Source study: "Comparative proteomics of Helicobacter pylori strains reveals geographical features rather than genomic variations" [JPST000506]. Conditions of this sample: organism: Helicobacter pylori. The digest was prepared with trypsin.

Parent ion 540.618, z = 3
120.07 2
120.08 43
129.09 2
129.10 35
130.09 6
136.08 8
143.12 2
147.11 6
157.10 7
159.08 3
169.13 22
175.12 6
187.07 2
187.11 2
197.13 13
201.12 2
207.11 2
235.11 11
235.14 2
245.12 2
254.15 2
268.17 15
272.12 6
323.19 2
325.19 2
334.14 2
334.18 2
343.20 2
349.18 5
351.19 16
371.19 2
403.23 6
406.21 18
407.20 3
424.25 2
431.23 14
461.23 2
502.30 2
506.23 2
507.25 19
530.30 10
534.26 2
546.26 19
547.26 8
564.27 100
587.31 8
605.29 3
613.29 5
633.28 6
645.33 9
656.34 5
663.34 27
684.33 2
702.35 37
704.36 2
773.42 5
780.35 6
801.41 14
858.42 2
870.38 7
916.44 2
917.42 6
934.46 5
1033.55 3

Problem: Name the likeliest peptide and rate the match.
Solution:
1. GVPVAYVGDVVGTGSSR [99%]

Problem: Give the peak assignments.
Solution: 564.27 = y6, 129.10 = a2, 663.34 = y7, 169.13 = internal-VP-CO, 546.26 = y6-H2O, 507.25 = y5, 406.21 = y4, 268.17 = internal-PVA, 431.23 = internal-PVAY, 197.13 = internal-VP, 235.11 = internal-AY, 530.30 = internal-PVAYV, 645.33 = y7-H2O, 547.26 = y6-NH3, 136.08 = imm(Y), 587.31 = b6, 157.10 = b2, 917.42 = y10-NH3, 272.12 = internal-VGD, 175.12 = y1, 934.46 = y10, 349.18 = y3, 1033.55 = y11, 159.08 = internal-GT, 424.25 = b5, 916.44 = y10-H2O, 207.11 = internal-AY-CO, 334.18 = internal-VAY, 371.19 = internal-VGDV, 858.42 = b9, 254.15 = b3, 245.12 = y2-NH3
Apparently also in the isolation window: RGHFDAGEFVEHFGDENAK/4 at m/z 541.25, with 147.11 = y1, 351.19 = b3, 461.23 = y4, 613.29 = b5, 633.28 = y6, 780.35 = y7, 870.38 = b8